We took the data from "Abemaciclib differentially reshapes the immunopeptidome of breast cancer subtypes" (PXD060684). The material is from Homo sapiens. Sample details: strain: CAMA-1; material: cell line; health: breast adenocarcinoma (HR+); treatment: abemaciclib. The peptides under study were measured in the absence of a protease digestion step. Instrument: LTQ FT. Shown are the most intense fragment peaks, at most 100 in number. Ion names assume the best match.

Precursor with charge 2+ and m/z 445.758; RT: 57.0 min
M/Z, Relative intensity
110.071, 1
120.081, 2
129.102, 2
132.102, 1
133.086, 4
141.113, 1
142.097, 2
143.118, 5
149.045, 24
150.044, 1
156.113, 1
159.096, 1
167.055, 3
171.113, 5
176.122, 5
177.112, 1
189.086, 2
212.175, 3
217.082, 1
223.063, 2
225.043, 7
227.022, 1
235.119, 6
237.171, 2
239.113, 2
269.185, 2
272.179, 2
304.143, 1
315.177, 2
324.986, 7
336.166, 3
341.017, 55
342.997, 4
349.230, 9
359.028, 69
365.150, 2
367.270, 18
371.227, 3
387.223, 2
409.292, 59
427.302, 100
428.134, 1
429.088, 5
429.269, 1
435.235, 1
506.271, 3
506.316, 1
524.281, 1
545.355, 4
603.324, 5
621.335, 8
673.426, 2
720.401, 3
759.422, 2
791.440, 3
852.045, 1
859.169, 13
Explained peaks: 132.102 = y(1); 387.223 = y(4); 524.281 = y(5); 621.335 = y(6); 720.401 = y(7); 791.440 = y(8); 171.113 = b(2); 506.271 = y(5)-H2O; 603.324 = y(6)-H2O; 143.118 = a(2); 110.071 = imm. H
Likeliest peptide: VAVPHTPGL (90%)
Monoisotopic mass: 889.5022 Da; Explained intensity: 8%; Protein match: Endosome/lysosome-associated apoptosis and autophagy regulator 1 (ELAPOR1, Q6UXG2); Location: 70-78; Organism: Homo sapiens; Neutral mass: 889.501 Da; Residues the ladder does not order: T6-G8